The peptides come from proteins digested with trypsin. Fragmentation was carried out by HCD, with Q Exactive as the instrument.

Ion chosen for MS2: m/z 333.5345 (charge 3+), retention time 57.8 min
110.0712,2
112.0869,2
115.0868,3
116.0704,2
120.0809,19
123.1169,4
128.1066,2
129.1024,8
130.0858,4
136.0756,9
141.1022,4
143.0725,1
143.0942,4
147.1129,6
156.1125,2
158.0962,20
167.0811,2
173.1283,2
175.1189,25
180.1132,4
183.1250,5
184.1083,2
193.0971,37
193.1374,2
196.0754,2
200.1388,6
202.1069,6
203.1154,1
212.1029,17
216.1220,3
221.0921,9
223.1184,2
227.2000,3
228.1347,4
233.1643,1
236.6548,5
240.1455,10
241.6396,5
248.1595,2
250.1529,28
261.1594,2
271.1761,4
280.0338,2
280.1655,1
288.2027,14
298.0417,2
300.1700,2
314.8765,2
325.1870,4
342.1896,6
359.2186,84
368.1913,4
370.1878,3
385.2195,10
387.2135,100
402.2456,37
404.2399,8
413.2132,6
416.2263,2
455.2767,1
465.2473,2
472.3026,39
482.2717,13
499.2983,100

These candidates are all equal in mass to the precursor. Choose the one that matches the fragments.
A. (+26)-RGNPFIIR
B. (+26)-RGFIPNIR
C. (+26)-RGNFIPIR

(+26)-RGFIPNIR, labeled B.

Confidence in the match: high, 90%
Ion assignments: 112.0869 is imm. R-NH3; 120.0809 is imm. F; 175.1189 is y1; 183.1250 is b1; 184.1083 is int(PN-CO); 200.1388 is int(NI-CO); 212.1029 is int(PN); 223.1184 is b2-NH3; 228.1347 is int(NI); 233.1643 is int(FI-CO); 240.1455 is b2; 241.6396 is y4-NH3^2; 250.1529 is y4^2; 261.1594 is int(FI); 271.1761 is y2-NH3; 288.2027 is y2; 325.1870 is int(IPN); 359.2186 is a3; 370.1878 is b3-NH3; 385.2195 is y3-NH3; 387.2135 is b3; 402.2456 is y3; 482.2717 is y4-NH3; 499.2983 is y4